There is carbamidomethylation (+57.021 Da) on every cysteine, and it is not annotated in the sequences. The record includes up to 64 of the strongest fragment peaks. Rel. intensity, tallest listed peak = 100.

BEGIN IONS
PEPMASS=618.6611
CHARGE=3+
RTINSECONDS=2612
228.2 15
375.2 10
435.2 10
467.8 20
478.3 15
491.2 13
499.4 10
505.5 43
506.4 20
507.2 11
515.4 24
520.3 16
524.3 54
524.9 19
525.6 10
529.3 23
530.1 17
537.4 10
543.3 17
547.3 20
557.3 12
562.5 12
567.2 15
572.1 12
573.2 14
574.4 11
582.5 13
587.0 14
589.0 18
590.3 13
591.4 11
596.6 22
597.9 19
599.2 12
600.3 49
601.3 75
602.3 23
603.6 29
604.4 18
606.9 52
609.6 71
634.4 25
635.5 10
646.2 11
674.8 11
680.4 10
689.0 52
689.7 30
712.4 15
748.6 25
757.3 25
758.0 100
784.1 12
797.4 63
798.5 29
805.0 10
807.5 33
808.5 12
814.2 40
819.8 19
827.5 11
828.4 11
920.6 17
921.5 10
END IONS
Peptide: (fo)-QALHSLELHYQAFLR
Certainty: high
Modifications: formylation on the N-terminus
Formula: C85H128N24O23
Mass error: +1.6 ppm
Share of listed intensity explained: 36%
Backbone bonds with an ion: 11 of 14
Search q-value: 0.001
From protein: Plectin (PLEC, Q15149)
Position in protein: 1061-1075
Precursor neutral mass: 1852.961 Da
Identified fragments: [(435.2, "y3"), (634.4, "y5"), (797.4, "y6"), (467.8, "y7^2+"), (524.3, "y8^2+"), (589.0, "y9^2+"), (689.0, "y11^2+"), (505.5, "y12^3+"), (814.2, "y13^2+"), (228.2, "b2"), (478.3, "b4"), (807.5, "b7"), (920.6, "b8"), (529.3, "b9^2+"), (674.8, "b11^2+"), (784.1, "b13^2+"), (547.3, "b5-H2O"), (635.5, "y5 M+1"), (798.5, "y6 M+1"), (808.5, "b7 M+1"), (921.5, "b8 M+1")]

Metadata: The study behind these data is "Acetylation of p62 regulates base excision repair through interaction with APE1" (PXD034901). Species sampled: Homo sapiens. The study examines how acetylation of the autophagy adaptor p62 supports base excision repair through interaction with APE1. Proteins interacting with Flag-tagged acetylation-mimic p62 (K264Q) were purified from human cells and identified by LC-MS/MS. The protease here was trypsin. Mass spectrometer LTQ Orbitrap Elite, fragmentation CID. MS2 resolution: low (0.5 m/z tolerance).